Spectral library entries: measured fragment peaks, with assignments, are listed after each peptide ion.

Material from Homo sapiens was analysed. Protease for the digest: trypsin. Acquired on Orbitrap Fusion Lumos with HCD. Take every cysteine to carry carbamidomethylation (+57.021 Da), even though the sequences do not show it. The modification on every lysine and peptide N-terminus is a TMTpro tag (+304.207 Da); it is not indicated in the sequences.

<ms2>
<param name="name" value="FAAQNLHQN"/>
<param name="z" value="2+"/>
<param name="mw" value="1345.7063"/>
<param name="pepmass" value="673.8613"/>
<productMz>110.0714 155.0928 178.4063 178.4129 223.1552 226.0820 227.0661 230.1702 243.1087 244.0927 249.0982 251.1502 261.1194 266.1248 297.1194 297.6822 305.2144 361.7119 363.1411 379.2091 381.1516 398.1783 418.7332 424.2883 452.2831 475.2754 493.2519 511.2624 521.2941 523.3205 529.8073 535.2917 543.8047 552.3181 593.8360 594.3575 599.3208 607.8339 611.3839 616.8391 625.3052 656.8340 665.3477 694.4203 722.4158 739.4431 808.4634 819.4316 836.4583 895.4382 905.5521 921.5470 949.5421 1058.6060 1086.6003 1168.5502 1169.5499 1173.5645 1174.5704 1185.5764 1186.5763 1189.5851 1190.5890 1191.5945</productMz>
<ab>63 6 20 5 3 5 7 5 25 15 6 5 12 22 3 7 4 8 11 3 7 34 15 4 17 7 3 3 10 28 14 4 23 22 4 31 4 18 4 3 3 4 16 4 40 3 8 3 100 3 3 19 88 4 4 3 4 3 5 4 6 3 5 6</ab>
<ion>"immonium H" "" "" "" "int. LH-CO" "" "" "" "y2-H2O" "y2-NH3" "" "int. LH" "y2" "int. HQ" "" "" "tag ion" "" "" "int. LHQ" "y3-NH3" "y3" "" "a1" "b1" "" "y4-H2O" "y4" "" "b2" "" "b7-NH3 2+" "b7 2+" "" "" "b3" "b8-NH3 2+" "b8 2+" "" "" "y5" "" "prec-NH3 2+" "a4" "b4" "" "a5" "b5-NH3" "b5" "y8" "" "a6" "b6" "a7" "b7" "" "" "" "" "" "" "" "" ""</ion>
</ms2>
ID confidence: 99%

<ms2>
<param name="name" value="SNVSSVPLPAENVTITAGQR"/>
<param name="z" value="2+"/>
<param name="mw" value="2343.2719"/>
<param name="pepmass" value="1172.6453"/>
<productMz>162.9754 175.1186 178.4002 178.4030 178.4095 230.1699 233.1798 305.2143 360.1989 392.2466 412.1830 431.2356 451.3200 505.3304 506.2898 532.2836 552.3662 577.3633 605.3583 618.4128 681.4158 682.4124 692.3900 746.4152 751.4280 761.4114 779.4220 788.5197 832.4839 850.4946 860.4795 878.4904 929.1470 959.5262 975.5441 1060.6307 1088.6281 1135.6267 1136.6310 1155.1309 1159.6041 1163.6409 1164.1373 1206.6769 1207.6722 1239.6252 1256.6582 1369.7423 1422.7720 1423.7703 1448.7831 1466.6543 1466.7950 1466.9424 1565.8632 1652.8937 1725.8926 1739.9250 1821.1309 1838.9888 1886.2928 1886.4814 1887.7069 1953.0352</productMz>
<ab>3 2 3 9 100 4 2 4 2 9 2 3 2 2 10 5 2 8 12 3 2 2 11 4 4 11 26 2 2 11 17 34 2 7 2 2 9 2 4 3 2 5 8 2 3 2 28 4 2 2 3 2 83 2 9 9 2 14 4 3 2 2 2 3</ab>
<ion>"" "y1" "" "" "" "" "" "tag ion" "y3" "b1" "int. PAEN" "y4" "" "" "b2" "y5" "" "a3" "b3" "" "" "" "b4" "y7" "a5" "b5-H2O" "b5" "" "" "a6" "b6-H2O" "b6" "" "y9" "b7" "a8" "b8" "" "" "" "y11" "prec-H2O 2+" "prec-NH3 2+" "" "" "y12-NH3" "y12" "y13" "" "" "y14-H2O" "" "y14" "" "y15" "y16" "" "y17" "" "y18" "" "" "" "y19"</ion>
</ms2>
ID confidence: 99%

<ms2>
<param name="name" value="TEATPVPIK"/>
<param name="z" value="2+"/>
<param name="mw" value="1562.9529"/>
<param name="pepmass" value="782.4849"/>
<productMz>149.4563 149.4661 149.4712 149.4809 149.4857 149.4906 149.4957 149.5004 149.5056 149.5101 149.5151 149.5201 149.5251 149.5304 149.5350 149.5404 149.5461 149.5513 149.5561 149.5614 149.5663 149.5714 149.5764 149.5810 149.5861 149.5907 149.5959 149.6007 149.6056 149.6153 149.6204 149.6302 149.6400 178.4005 178.4043 178.4111 230.1697 233.1797 305.2141 323.2246 406.2620 451.3204 535.3053 548.3729 578.3472 588.3552 606.3424 661.4576 663.3631 679.3950 689.3796 707.3900 760.4717 773.4789 857.5786 875.5170 903.5110 958.6265 1113.6470 1334.7975 1401.8334 1402.8278 1406.8375 1407.8365</productMz>
<ab>4 4 4 6 4 8 6 7 8 7 14 13 24 22 27 64 60 25 25 24 14 14 7 9 7 7 7 4 6 5 4 4 4 4 8 21 15 6 9 6 10 34 15 7 5 9 26 100 5 5 7 44 4 9 33 10 44 10 7 5 10 26 8 20</ab>
<ion>"" "" "" "" "" "" "" "" "" "" "" "" "" "" "" "" "" "" "" "" "" "" "" "" "" "" "" "" "" "" "" "" "" "" "" "" "" "" "tag ion" "" "b1" "y1" "b2" "" "a3" "" "b3" "y3" "" "a4" "b4-H2O" "b4" "" "prec-H2O 2+" "y5" "a6" "b6" "y6" "b8" "" "" "" "" ""</ion>
</ms2>
ID confidence: 99%

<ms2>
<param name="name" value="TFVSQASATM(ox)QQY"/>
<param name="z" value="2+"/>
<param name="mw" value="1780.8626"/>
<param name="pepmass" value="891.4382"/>
<productMz>122.6687 125.0435 138.7123 143.8583 151.1107 158.7221 163.1676 164.4617 167.1084 168.2857 168.7198 178.4041 178.4108 180.5411 182.0809 183.5699 199.7896 212.1027 212.6192 215.6918 219.1278 219.2376 240.0976 249.0904 257.1243 276.1010 292.1288 292.8290 293.1132 331.1634 370.2179 377.1482 394.1749 403.1621 404.1599 406.2629 420.1870 421.1728 460.1823 469.7662 491.9854 504.2774 553.3310 619.0692 646.1205 651.5480 652.3996 739.4305 839.4901 841.0068 849.4808 859.4695 867.4892 929.7739 938.5274 997.5624 1007.5466 1025.5569 1078.5836 1096.5964 1179.6364 1197.6429 1213.6469 1280.6730</productMz>
<ab>2 3 2 2 2 2 2 2 2 2 3 47 100 3 6 3 3 4 3 3 3 4 8 6 5 11 8 3 8 3 3 6 4 3 5 6 8 7 4 7 4 6 16 3 3 3 22 11 4 3 7 4 17 5 20 4 5 19 13 12 7 14 4 3</ab>
<ion>"" "" "" "" "" "" "" "" "" "" "" "" "" "" "y1" "" "" "" "" "" "" "" "" "" "" "" "y2-H2O" "" "y2-NH3" "int. ASAT" "" "int. TM(ox)Q" "" "" "int. M(ox)QQ" "b1" "y3-H2O" "y3-NH3" "" "" "" "" "b2" "" "" "" "b3" "b4" "a5" "" "b5-H2O" "" "b5" "" "b6" "a7" "b7-H2O" "b7" "b8-H2O" "b8" "b9-H2O" "b9" "" "b10-CH4SO"</ion>
</ms2>
ID confidence: 99%

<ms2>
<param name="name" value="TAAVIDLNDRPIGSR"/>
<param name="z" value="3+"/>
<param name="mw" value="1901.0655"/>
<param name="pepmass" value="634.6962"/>
<productMz>141.7164 148.3062 148.4577 152.2451 153.7369 157.4013 157.8949 159.1527 175.1190 178.4089 190.8334 205.9756 215.9427 227.5465 302.6299 305.2142 307.0009 323.2255 343.2087 406.2614 423.2317 423.8925 449.2298 462.3268 468.2219 477.3001 514.2857 520.3499 521.3522 529.3090 548.3365 556.4578 606.4418 620.0227 628.6920 647.4050 655.7463 668.3825 685.4103 726.8703 748.9144 836.9599 837.4542 862.9626 863.4711 864.4786 865.9694 870.4733 870.9727 873.9805 875.5165 897.4515 929.7192 972.6846 1010.5438 1027.5626 1125.5632 1217.6648 1238.6427 1339.7177 1374.0776 1822.1938 1883.8966 1886.2434</productMz>
<ab>1 1 1 1 1 1 1 1 4 100 2 1 2 2 2 6 2 2 11 2 2 2 2 2 2 2 29 5 6 9 8 2 3 2 5 10 2 2 4 2 3 2 3 2 3 4 4 4 16 24 11 3 3 2 2 4 5 2 3 2 2 6 3 6</ab>
<ion>"" "" "" "" "" "" "" "" "y1" "" "" "" "" "" "" "tag ion" "" "" "y6 2+" "b1" "" "" "y8-NH3 2+" "" "" "b2" "y9 2+" "" "" "y5" "b3" "" "" "" "prec-H2O 3+" "b4" "" "y6-NH3" "y6" "" "y14 2+" "" "" "" "" "b14 2+" "" "" "" "" "b6" "y8-NH3" "" "" "y9-NH3" "y9" "y10-NH3" "b9" "y11-NH3" "" "" "" "" ""</ion>
</ms2>
ID confidence: 99%